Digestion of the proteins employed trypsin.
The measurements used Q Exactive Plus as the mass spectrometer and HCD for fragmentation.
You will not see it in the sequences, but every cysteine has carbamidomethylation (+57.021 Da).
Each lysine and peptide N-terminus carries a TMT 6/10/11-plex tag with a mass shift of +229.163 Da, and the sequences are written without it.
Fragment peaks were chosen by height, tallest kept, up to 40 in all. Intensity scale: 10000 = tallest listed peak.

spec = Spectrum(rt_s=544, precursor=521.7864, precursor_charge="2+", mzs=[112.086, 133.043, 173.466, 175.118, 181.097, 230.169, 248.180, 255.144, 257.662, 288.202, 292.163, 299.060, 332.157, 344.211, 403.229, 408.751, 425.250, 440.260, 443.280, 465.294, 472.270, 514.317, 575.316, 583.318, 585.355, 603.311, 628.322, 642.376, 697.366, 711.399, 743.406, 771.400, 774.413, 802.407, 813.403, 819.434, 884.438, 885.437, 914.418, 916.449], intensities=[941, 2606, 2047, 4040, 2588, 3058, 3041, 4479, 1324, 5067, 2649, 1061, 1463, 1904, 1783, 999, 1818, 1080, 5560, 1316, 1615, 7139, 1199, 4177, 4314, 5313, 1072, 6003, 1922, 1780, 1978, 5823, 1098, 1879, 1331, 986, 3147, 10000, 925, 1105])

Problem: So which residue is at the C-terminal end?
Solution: Arginine, R.

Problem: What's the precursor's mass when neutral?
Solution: Neutral mass: 1041.558 Da; formula: (m/z − 1.00728) × 2.

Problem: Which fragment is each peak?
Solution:
| m/z | ion |
|---|---|
| 112.086 | immonium R-17 |
| 175.118 | y1 |
| 230.169 | tag ion |
| 255.144 | y2-17 |
| 440.260 | y4 |
| 472.270 | b3 |
| 575.316 | a4 |
| 603.311 | b4 |
| 628.322 | y6 |
| 743.406 | a6 |
| 771.400 | b6 |

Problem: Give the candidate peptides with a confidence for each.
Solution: GQGMPAPR - near certain, 99%